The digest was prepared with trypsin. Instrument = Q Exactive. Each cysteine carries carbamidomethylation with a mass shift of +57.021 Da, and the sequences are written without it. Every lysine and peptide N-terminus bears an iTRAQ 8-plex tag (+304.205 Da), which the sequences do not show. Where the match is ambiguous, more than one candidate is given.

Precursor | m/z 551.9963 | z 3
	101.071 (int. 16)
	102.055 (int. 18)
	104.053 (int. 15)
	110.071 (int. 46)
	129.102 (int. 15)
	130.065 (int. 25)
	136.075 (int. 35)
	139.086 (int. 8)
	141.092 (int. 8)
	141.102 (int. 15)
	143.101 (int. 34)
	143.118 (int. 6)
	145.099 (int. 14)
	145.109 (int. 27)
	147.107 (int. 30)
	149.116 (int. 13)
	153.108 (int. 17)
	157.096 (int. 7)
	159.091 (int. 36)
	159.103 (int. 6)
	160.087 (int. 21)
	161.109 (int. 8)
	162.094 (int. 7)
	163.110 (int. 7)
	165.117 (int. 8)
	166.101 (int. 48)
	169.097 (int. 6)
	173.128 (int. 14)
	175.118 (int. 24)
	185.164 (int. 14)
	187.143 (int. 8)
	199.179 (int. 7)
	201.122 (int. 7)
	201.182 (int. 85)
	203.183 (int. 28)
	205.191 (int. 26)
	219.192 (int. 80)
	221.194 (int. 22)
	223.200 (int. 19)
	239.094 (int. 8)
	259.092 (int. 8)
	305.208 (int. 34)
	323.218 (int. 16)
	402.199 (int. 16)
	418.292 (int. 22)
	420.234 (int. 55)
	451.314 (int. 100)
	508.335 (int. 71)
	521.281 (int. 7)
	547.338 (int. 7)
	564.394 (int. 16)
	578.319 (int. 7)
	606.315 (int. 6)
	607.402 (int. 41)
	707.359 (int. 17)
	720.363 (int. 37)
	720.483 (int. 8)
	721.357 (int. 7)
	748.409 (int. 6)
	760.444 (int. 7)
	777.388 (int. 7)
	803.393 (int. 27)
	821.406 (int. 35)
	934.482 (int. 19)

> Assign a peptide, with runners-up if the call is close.
DWNTLIVGK
ID confidence: 0.99

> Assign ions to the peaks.
159.091 imm(W) | 305.208 whole tag | 420.234 b1 | 451.314 y1 | 508.335 y2 | 578.319 a2 | 606.315 b2 | 607.402 y3 | 720.363 b3 | 720.483 y4 | 803.393 b4-18 | 821.406 b4 | 934.482 b5

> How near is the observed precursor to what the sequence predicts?
Compared with the calculated m/z (551.9976), the error amounts to -2.4 ppm.

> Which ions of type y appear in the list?
y1, y2, y3 and y4.

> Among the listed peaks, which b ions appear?
b1, b2, b3, b4 and b5.

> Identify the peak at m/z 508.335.
The annotation at m/z 508.335 is y2, which stands for the last 2 residues (GK), charge 1+.